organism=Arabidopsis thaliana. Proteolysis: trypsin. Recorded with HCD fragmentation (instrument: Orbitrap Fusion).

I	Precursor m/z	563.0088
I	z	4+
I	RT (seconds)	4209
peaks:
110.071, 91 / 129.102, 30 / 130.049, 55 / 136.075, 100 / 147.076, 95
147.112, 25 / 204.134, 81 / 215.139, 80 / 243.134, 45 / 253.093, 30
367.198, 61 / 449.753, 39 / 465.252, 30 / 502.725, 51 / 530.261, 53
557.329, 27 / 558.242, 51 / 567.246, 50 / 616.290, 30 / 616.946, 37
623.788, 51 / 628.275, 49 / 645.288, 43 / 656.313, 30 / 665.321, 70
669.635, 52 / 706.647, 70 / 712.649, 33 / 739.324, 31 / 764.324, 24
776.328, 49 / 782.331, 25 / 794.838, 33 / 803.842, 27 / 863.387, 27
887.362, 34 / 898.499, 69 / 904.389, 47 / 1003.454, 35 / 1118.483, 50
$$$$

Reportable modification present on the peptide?
No, there is none to report.

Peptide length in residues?
Number of residues: 19.

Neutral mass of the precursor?
Taking the proton mass 1.00728 off the m/z and then multiplying by 4 gives 2248.006 Da.

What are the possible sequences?
IETGHEDIVHDVQMDYYGK
Certainty: very high, 99%

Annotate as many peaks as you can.
147.112 -> y1, 204.134 -> y2, 367.198 -> y3, 530.261 -> y4, 645.288 -> y5, 776.328 -> y6, 904.389 -> y7, 1003.454 -> y8, 1118.483 -> y9, 628.275 -> y10(2+), 616.946 -> y15(3+), 669.635 -> y17(3+), 712.649 -> y18(3+), 243.134 -> b2, 782.331 -> b7, 623.788 -> b11(2+), 129.102 -> y1-18, 887.362 -> y7-17, 764.324 -> b7-18, 215.139 -> a2, 253.093 -> internal-HD, 110.071 -> H immonium, 136.075 -> Y immonium

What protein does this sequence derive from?
Protein transport protein SEC13 homolog B (SEC13B, O64740), residues 6 to 24.

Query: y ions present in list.
y1, y2, y3, y4, y5, y6, y7, y8, y9, y10, y15, y17 and y18.

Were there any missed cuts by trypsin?
No missed cleavages.

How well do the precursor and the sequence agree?
The m/z should be 563.0099 in theory, so the error is -2.0 ppm.